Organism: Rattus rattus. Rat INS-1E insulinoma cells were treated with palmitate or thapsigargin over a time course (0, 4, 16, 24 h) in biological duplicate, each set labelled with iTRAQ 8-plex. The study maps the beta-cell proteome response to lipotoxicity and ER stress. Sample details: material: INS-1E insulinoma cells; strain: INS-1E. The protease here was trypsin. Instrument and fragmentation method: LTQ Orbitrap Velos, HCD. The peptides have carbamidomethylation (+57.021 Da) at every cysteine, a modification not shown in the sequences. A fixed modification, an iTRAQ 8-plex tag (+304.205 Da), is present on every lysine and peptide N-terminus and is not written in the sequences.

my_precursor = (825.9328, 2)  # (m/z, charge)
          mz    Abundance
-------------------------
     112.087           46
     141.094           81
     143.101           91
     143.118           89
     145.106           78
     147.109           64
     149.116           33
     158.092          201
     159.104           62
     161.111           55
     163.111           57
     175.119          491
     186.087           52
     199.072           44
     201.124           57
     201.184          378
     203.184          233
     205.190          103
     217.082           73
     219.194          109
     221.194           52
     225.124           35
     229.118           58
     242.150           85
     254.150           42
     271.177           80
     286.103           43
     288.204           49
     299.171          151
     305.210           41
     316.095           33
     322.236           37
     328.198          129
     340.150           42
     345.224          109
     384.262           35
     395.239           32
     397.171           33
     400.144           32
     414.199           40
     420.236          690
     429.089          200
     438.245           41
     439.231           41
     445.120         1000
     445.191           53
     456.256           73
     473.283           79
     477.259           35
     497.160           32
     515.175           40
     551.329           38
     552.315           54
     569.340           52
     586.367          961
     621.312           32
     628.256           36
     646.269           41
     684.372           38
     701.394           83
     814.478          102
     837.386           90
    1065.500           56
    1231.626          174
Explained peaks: 175.119 -> y1, 288.204 -> y2, 345.224 -> y3, 473.283 -> y4, 586.367 -> y5, 701.394 -> y6, 814.478 -> y7, 1231.626 -> y12, 420.236 -> b1, 477.259 -> b2, 621.312 -> b4, 837.386 -> b6, 1065.500 -> b8, 158.092 -> y1-NH3, 271.177 -> y2-NH3, 328.198 -> y3-NH3, 456.256 -> y4-NH3, 569.340 -> y5-NH3, 684.372 -> y6-NH3, 186.087 -> internal QG, 199.072 -> internal SE-H2O, 201.124 -> internal LD-CO, 217.082 -> internal SE, 229.118 -> internal LD, 242.150 -> internal LQ, 299.171 -> internal LQG, 414.199 -> internal DLQG, 445.191 -> internal SELD, 112.087 -> imm R-NH3, 305.210 -> intact tag
Putative IDs:
  N(deam)GGSSELDLQGIR (confidence 0.99)
Molecular formula: C61[13C]7H115N20[15N]O26; Mass error: -1.0 ppm; Precursor neutral mass: 1649.851 Da; Stretches of unproven order: G3-S4, S5-E6